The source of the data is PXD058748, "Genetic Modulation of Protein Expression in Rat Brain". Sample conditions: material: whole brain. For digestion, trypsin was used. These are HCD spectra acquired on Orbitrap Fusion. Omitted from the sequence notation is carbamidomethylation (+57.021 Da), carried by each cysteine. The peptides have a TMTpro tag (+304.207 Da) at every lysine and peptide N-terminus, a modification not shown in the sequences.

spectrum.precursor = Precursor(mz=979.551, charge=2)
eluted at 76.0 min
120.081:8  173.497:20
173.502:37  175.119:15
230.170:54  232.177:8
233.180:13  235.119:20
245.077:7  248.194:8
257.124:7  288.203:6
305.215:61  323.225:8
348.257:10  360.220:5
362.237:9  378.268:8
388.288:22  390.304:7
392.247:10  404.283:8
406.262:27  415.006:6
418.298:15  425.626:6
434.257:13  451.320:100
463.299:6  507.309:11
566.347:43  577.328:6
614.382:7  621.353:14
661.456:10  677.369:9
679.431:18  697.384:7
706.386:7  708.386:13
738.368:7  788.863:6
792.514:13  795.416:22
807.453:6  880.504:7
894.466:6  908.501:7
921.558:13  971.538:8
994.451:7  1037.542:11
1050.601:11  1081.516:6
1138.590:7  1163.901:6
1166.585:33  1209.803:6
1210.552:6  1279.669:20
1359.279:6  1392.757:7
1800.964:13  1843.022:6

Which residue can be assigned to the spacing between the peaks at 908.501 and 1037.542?
The spacing comes out at 129.041. That corresponds to glutamate (E), residue mass 129.043.

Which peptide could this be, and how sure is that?
1. TTNSSLEEIIDK (high, 99%)

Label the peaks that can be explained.
* 305.215 = cleaved tag
* 378.268 = a(1)
* 406.262 = b(1)
* 451.320 = y(1)
* 507.309 = b(2)
* 566.347 = y(2)
* 621.353 = b(3)
* 679.431 = y(3)
* 708.386 = b(4)
* 792.514 = y(4)
* 795.416 = b(5)
* 880.504 = a(6)
* 908.501 = b(6)
* 921.558 = y(5)
* 1037.542 = b(7)
* 1050.601 = y(6)
* 1138.590 = a(8)
* 1166.585 = b(8)
* 1279.669 = b(9)
* 1392.757 = b(10)

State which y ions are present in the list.
y1, y2, y3, y4, y5 and y6.